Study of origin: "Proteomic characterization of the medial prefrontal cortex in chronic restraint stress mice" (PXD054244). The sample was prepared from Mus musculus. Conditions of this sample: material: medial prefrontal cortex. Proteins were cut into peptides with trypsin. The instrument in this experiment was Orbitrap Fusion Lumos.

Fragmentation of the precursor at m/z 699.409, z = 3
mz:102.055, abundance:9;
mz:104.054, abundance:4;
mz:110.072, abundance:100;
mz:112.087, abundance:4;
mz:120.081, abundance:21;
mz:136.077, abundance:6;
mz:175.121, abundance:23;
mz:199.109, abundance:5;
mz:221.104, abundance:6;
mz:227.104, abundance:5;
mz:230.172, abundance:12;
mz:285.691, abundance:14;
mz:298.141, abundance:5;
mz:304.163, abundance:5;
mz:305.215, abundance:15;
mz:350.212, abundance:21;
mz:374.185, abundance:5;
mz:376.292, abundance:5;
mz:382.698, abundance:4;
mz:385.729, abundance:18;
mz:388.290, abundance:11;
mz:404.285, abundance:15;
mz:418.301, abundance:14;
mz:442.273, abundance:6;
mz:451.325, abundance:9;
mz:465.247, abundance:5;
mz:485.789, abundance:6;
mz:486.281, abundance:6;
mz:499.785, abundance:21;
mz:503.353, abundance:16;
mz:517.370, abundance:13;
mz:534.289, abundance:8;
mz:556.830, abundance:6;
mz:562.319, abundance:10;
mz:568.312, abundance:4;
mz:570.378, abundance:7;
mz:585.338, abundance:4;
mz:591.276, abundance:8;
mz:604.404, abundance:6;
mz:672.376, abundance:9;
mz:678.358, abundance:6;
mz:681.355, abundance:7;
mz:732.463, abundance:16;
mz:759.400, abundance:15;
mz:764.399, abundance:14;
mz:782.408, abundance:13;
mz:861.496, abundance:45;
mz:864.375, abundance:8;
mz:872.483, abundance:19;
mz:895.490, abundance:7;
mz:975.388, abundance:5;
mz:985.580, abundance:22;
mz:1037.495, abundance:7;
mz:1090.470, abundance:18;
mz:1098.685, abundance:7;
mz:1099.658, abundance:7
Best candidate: [TMTpro]-LVSQEHLLLSSPEALR
Conf.: 99%
Next best: n/a
Modified residues: a TMTpro tag on the N-terminus
Intensity explained: 52%
Bond coverage: 12 of 15
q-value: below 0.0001
Species: Mus musculus
Measured neutral mass: 2095.205 Da
Explained peaks: {"E immonium": 102.055, "H immonium": 110.072, "R-17 immonium": 112.087, "y1": 175.121, "internal PE-28": 199.109, "internal PE": 227.104, "internal PEA": 298.141, "whole tag": 305.215, "b1": 418.301, "b6^2": 499.785, "b2": 517.370, "y5-17": 568.312, "y5": 585.338, "b3": 604.404, "y6": 672.376, "b4": 732.463, "y7": 759.400, "b5": 861.496, "y8": 872.483, "y9": 985.580}